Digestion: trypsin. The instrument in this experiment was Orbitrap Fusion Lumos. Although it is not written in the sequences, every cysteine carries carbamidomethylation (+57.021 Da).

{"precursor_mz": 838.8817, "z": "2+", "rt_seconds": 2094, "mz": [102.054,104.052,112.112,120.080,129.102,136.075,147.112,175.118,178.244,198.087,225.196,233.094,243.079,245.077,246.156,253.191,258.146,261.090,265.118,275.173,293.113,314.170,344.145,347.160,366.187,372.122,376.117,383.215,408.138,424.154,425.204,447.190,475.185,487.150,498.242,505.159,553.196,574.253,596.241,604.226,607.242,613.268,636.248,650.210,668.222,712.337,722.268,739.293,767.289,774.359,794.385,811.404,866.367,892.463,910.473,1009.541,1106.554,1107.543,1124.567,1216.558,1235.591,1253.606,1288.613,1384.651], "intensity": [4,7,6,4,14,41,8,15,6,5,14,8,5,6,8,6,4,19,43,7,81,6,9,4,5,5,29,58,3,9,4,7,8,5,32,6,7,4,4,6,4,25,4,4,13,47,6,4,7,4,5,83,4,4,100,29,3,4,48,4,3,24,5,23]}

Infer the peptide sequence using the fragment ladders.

Converting the precursor at m/z 838.8817 (2+) to neutral mass gives 1675.749 Da.

y ions, from the C-terminus, starting at water plus a proton (19.018):
y1 175.118: +156.100 = R
y2 246.156: +71.038 = A
y3 383.215: +137.059 = H
y4 498.242: +115.027 = D
y5 613.268: +115.026 = D
y6 712.337: +99.069 = V
y7 811.404: +99.067 = V
y8 910.473: +99.069 = V
y9 1009.541: +99.068 = V
y10 1124.567: +115.026 = D
y11 1253.606: +129.039 = E
y12 1384.651: +131.045 = M
MH+ minus the last y ion: 292.11 = a gap that fits E + Y (order open)

The b ladder begins at 1.007 (a proton) and is read from the N-terminus:
b2 293.113: +292.106 = a gap that fits E + Y (order open)
b3 424.154: +131.041 = M
b4 553.196: +129.042 = E
b5 668.222: +115.026 = D
b6 767.289: +99.067 = V
b7 866.367: +99.078 = V

These steps get as far as <292.106>MEDVVVVDDHAR, leaving the gaps open.

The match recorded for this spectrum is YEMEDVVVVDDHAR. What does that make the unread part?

292.106: YE, 292.106 by calculation
The whole peptide comes to 1675.751 Da, against 1675.749 measured.

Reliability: secure
Identified fragments: y1 at 175.118 | y2 at 246.156 | y3 at 383.215 | y4 at 498.242 | y5 at 613.268 | y6 at 712.337 | y7 at 811.404 | y8 at 910.473 | y9 at 1009.541 | y10 at 1124.567 | y11 at 1253.606 | y12 at 1384.651 | b2 at 293.113 | b3 at 424.154 | b4 at 553.196 | b5 at 668.222 | b6 at 767.289 | b7 at 866.367 | y3-NH3 at 366.187 | y5-NH3 at 596.241 | y7-NH3 at 794.385 | y8-H2O at 892.463 | y10-H2O at 1106.554 | y10-NH3 at 1107.543 | y11-H2O at 1235.591 | b5-H2O at 650.210 | a2 at 265.118 | a6 at 739.293 | EM-CO internal at 233.094 | EM-H2O internal at 243.079 | ED internal at 245.077 | EM internal at 261.090 | DVV internal at 314.170 | EDV internal at 344.145 | MED internal at 376.117 | MEDV internal at 475.185 | EMED internal at 505.159 | E immonium at 102.054 | M immonium at 104.052 | Y immonium at 136.075